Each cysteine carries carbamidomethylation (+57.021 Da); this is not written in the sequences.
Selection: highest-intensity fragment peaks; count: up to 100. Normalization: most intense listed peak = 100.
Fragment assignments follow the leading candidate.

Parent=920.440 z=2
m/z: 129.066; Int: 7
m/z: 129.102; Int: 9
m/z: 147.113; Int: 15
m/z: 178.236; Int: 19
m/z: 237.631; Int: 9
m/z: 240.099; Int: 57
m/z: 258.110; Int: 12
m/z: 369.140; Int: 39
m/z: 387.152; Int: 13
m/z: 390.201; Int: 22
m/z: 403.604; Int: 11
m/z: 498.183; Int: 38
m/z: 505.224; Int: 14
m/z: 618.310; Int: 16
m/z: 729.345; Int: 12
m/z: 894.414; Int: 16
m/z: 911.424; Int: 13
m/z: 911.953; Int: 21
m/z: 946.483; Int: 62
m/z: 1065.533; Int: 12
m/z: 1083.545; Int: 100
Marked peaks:
- 129.102: y1-H2O
- 147.113: y1
- 240.099: b2-H2O
- 258.110: b2
- 369.140: b3-H2O
- 387.152: b3
- 390.201: y3
- 498.183: b4-H2O
- 505.224: y4
- 618.310: y5
- 729.345: y6-NH3
- 911.424: precursor-H2O++
- 946.483: y8
- 1065.533: y9-H2O
- 1083.545: y9
Suggested sequence: EQEEQIHSLQLDNEK
Estimated confidence: 99%
Elemental formula: C76H122N22O31
Monoisotopic mass: 1838.8646 Da
Matched intensity: 84%
Backbone bonds with an ion: 8 of 14
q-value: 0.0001
Protein match: Protein HEXIM1 (LOC113498926, A0A7E5W3B2)
Protein positions: 239-253
Species: Trichoplusia ni
Neutral mass: 1838.865 Da

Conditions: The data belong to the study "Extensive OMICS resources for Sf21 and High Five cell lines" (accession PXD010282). Organisms in this study: Spodoptera frugiperda and Trichoplusia ni. Experimental condition: strain: High Five; material: cells; extract: tryptic peptides, high pH reversed-phase prefractionated; method: MaxQuant Andromeda peak list, HCD FTMS. Cleaved with trypsin. Fragment m/z values are singly charged equivalents where a charge could be assigned, and as recorded otherwise.